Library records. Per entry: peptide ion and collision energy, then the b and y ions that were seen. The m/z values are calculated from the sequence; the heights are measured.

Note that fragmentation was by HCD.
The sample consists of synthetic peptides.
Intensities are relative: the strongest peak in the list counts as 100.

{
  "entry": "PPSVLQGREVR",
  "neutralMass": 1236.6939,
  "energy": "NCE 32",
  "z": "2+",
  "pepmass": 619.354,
  "mz": [175.119, 195.113, 274.187, 282.145, 381.213, 403.230, 429.251, 478.785, 494.297, 522.301, 532.298, 570.828, 616.353, 622.356, 679.377, 744.411, 835.478, 857.495, 956.564, 964.521, 1043.596, 1063.589, 1140.648],
  "intensity": [42, 5, 100, 6, 8, 5, 2, 2, 5, 11, 2, 90, 5, 2, 1, 5, 5, 5, 2, 46, 4, 15, 7],
  "assignment": ["y1", "b2", "y2", "b3", "b4", "y3", "y7²⁺", "y8²⁺", "b5", "y9²⁺", "b10²⁺", "y10²⁺", "y5", "b6", "b7", "y6", "b8", "y7", "y8", "b9", "y9", "b10", "y10"]
}

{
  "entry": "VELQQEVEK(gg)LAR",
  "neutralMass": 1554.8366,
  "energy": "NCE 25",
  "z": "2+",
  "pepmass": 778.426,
  "mz": [175.119, 229.118, 246.156, 342.202, 359.240, 598.320, 599.309, 601.378, 607.828, 664.370, 727.362, 728.891, 730.421, 826.430, 829.489, 958.532, 1086.590, 1214.649],
  "intensity": [37, 45, 28, 23, 27, 23, 34, 28, 19, 98, 21, 23, 51, 20, 38, 55, 100, 15],
  "assignment": ["y1", "b2", "y2", "b3", "y3", "b5", "b9²⁺", "y4", "y9²⁺", "y10²⁺", "b6", "y11²⁺", "y5", "b7", "y6", "y7", "y8", "y9"]
}

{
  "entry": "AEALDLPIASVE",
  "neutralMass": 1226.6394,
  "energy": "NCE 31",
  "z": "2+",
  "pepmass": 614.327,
  "mz": [148.060, 201.087, 247.129, 272.124, 334.161, 385.208, 405.198, 500.235, 613.319, 615.335, 710.372, 728.419, 823.456, 894.493, 981.525],
  "intensity": [100, 59, 51, 57, 12, 14, 18, 47, 58, 71, 25, 9, 14, 13, 7],
  "assignment": ["y1", "b2", "y2", "b3", "y3", "b4", "y4", "b5", "b6", "y6", "b7", "y7", "b8", "b9", "b10"]
}

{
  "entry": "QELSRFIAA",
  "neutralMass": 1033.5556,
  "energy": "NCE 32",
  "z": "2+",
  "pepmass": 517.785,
  "mz": [161.092, 258.108, 307.666, 371.193, 381.201, 473.261, 577.346, 614.326, 664.378, 761.394, 777.462, 874.478, 906.504, 945.515],
  "intensity": [53, 17, 2, 5, 6, 14, 11, 6, 48, 14, 100, 9, 24, 2],
  "assignment": ["y2", "b2", "b5²⁺", "b3", "b6²⁺", "b8²⁺", "y5", "b5", "y6", "b6", "y7", "b7", "y8", "b8"]
}

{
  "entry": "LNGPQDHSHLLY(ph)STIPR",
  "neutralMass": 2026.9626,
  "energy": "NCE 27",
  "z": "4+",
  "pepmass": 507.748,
  "mz": [175.119, 193.132, 228.134, 272.172, 285.156, 385.256, 465.228, 485.885, 486.303, 493.726, 521.770, 549.594, 550.268, 573.336, 581.945, 586.273, 600.952, 606.810, 633.816, 638.967, 702.345, 728.324, 759.859, 816.365, 822.364, 872.414, 929.449, 1042.533],
  "intensity": [5, 2, 12, 34, 3, 6, 5, 2, 7, 9, 7, 2, 5, 19, 21, 2, 100, 5, 4, 71, 7, 4, 7, 22, 2, 6, 9, 3],
  "assignment": ["y1", "y3²⁺", "b2", "y2", "b3", "y3", "y7²⁺", "b12³⁺", "y4", "b9²⁺", "y8²⁺", "y13³⁺", "b10²⁺", "y5", "y14³⁺", "b15³⁺", "y15³⁺", "b11²⁺", "y10²⁺", "y16³⁺", "y11²⁺", "b12²⁺", "y12²⁺", "y6", "b14²⁺", "y14²⁺", "y7", "y8"]
}

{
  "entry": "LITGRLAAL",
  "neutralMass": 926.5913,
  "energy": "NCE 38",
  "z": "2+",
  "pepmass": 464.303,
  "mz": [132.102, 203.139, 227.175, 541.346, 543.361, 600.383, 701.430, 725.467, 796.504, 814.515],
  "intensity": [9, 6, 8, 4, 2, 12, 100, 2, 4, 11],
  "assignment": ["y1", "y2", "b2", "b5", "y5", "y6", "y7", "b7", "b8", "y8"]
}

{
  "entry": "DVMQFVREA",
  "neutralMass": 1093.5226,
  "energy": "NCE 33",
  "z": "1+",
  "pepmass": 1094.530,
  "mz": [215.103, 346.143, 375.199, 474.202, 474.267, 621.270, 720.339, 749.394, 876.440, 880.435, 979.503, 1005.482],
  "intensity": [19, 26, 18, 40, 8, 33, 7, 5, 23, 6, 100, 13],
  "assignment": ["b2", "b3", "y3", "b4", "y4", "b5", "b6", "y6", "b7", "y7", "y8", "b8"]
}